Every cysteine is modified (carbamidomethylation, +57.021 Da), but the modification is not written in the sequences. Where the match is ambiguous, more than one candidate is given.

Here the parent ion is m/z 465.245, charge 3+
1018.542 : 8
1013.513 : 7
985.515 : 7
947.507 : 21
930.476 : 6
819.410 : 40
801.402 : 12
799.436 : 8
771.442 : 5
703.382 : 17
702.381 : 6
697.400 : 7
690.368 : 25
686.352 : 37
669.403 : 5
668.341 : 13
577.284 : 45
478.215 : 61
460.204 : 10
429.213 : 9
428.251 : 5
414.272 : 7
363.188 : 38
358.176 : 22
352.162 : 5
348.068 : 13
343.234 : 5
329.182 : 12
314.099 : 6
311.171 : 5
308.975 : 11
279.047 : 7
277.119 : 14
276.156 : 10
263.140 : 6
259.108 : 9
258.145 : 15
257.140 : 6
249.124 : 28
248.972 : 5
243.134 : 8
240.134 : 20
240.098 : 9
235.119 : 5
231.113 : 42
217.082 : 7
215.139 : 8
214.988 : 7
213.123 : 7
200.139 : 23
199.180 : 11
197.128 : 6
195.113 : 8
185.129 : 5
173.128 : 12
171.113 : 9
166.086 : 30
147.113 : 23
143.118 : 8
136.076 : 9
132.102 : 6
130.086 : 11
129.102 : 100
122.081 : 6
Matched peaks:
* 147.113 = y1
* 276.156 = y2
* 363.188 = y3
* 478.215 = y4
* 577.284 = y5
* 690.368 = y6
* 819.410 = y7
* 947.507 = y8
* 1018.542 = y9
* 277.119 = b2
* 129.102 = y1-18
* 130.086 = y1-17
* 258.145 = y2-18
* 460.204 = y4-18
* 801.402 = y7-18
* 930.476 = y8-17
* 259.108 = b2-18
* 358.176 = b3-18
* 429.213 = b4-18
* 686.352 = b6-18
* 799.436 = b7-18
* 249.124 = a2
* 143.118 = int VA-28
* 171.113 = int VA
* 200.139 = int AK
* 215.139 = int EI-28
* 217.082 = int SE
* 243.134 = int EI
* 311.171 = int AKE-18
* 329.182 = int AKE
* 428.251 = int VAKE
Candidate sequences: {"EFVAKEIVDSEK": 0.99}
Bonds covered: 10 of 11
Protein match: Pre-rRNA-processing protein pro-1 (pro-1, Q22006)
Species: Caenorhabditis elegans
Neutral mass: 1392.713 Da
Order taken from the database: E1-F2

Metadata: Material from Caenorhabditis elegans was analysed. Conditions of this sample: strain: syp-4::ha(ie29); gfp::cosa-1(meIs8); genotype: HA-tagged SYP-4, GFP-tagged COSA-1; material: meiotic nuclei from germline; time: young adult (48 hours after L1); medium: peptone-enriched nematode growth medium with E. coli OP50; treatment: bait: anti-HA antibody (SYP-4::HA); extract: anti-HA immunoprecipitation, in-gel digestion. Digested with chymotrypsin.